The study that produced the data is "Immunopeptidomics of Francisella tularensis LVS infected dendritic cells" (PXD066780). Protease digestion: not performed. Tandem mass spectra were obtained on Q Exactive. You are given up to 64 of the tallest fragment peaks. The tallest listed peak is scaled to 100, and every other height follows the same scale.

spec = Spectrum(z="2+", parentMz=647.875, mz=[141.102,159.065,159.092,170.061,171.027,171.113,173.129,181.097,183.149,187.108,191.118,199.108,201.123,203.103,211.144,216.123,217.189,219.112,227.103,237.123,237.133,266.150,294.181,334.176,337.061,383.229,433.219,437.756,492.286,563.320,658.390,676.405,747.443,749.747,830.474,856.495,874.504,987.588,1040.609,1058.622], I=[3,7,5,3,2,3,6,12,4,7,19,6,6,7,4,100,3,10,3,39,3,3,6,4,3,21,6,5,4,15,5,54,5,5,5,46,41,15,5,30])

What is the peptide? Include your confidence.
KTVYALPTIAFA
P(correct): 99%

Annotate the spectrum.
b6+ 676.405 | b8-H2O+ 856.495 | b8+ 874.504 | y2+ 237.123 | b10+ 1058.622 | int(ALPT) 383.229 | b5+ 563.320 | b9+ 987.588 | int(PT-H2O) 181.097 | y2-H2O+ 219.112 | int(TV) 201.123 | int(PT) 199.108 | int(TV-CO) 173.129 | b8++ 437.756 | b10-H2O+ 1040.609 | b6-H2O+ 658.390 | int(LP-CO) 183.149 | b4+ 492.286 | int(VYA) 334.176 | int(LP) 211.144 | int(PT-CO) 171.113

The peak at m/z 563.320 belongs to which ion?
Peak m/z 563.320 -> b5+: the first 5 residues (KTVYA), charge 1+.

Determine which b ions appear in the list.
b4, b5, b6, b8, b9 and b10.

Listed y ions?
y2.